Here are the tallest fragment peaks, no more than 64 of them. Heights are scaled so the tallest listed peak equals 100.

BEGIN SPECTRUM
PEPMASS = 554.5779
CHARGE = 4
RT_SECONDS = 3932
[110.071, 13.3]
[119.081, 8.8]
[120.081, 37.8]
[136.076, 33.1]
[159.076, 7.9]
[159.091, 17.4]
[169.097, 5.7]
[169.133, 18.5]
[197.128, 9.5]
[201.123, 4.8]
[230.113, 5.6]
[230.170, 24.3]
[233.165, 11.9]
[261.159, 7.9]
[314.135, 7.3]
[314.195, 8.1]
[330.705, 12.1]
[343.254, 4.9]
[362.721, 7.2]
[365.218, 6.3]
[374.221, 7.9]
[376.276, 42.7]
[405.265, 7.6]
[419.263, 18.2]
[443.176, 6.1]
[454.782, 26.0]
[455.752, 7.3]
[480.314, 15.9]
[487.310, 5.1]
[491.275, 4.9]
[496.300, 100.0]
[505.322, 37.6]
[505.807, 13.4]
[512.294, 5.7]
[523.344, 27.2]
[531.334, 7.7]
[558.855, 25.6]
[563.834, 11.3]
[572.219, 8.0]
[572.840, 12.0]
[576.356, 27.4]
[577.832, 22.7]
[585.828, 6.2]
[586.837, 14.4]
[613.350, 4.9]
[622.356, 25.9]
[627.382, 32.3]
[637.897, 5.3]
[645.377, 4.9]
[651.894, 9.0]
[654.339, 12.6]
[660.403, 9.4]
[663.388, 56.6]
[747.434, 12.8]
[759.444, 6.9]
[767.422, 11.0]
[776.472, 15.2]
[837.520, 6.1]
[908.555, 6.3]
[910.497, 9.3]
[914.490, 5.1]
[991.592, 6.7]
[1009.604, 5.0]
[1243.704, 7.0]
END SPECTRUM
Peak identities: y1 376.276 | y2 505.322 | y3 576.356 | y4 663.388 | y5 776.472 | b1 343.254 | b2 480.314 | b3 627.382 | b3^2 314.195 | b4^2 362.721 | b5 837.520 | b5^2 419.263 | b6 908.555 | b6^2 454.782 | b7 1009.604 | b8^2 586.837 | b9 1243.704 | b9^2 622.356 | y2-H2O 487.310 | y4-H2O 645.377 | y5-NH3 759.444 | b7-H2O 991.592 | b7-H2O^2 496.300 | b8-H2O^2 577.832 | b9-H2O^2 613.350 | SA internal 159.076 | AP internal 169.097 | PV-CO internal 169.133 | PV internal 197.128 | IS internal 201.123 | H immonium 110.071 | F immonium 120.081 | Y immonium 136.076 | tag ion 230.170
Potential peptides:
1) [TMT6plex]-IHFPLATYAPVISAEK[TMT6plex] (confidence 0.99)
Mass error: +0.3 ppm; Bonds covered: 14 of 15; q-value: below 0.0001; Neutral mass: 2214.282 Da

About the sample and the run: The sample is from Mus musculus. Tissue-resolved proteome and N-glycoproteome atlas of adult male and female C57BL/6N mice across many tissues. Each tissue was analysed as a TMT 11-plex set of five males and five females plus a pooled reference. Sample details: strain: C57BL/6N; sex: male and female mixed in TMT set. Digestion of the proteins employed trypsin. Fragmentation was carried out by HCD, with Orbitrap Exploris 240 as the instrument.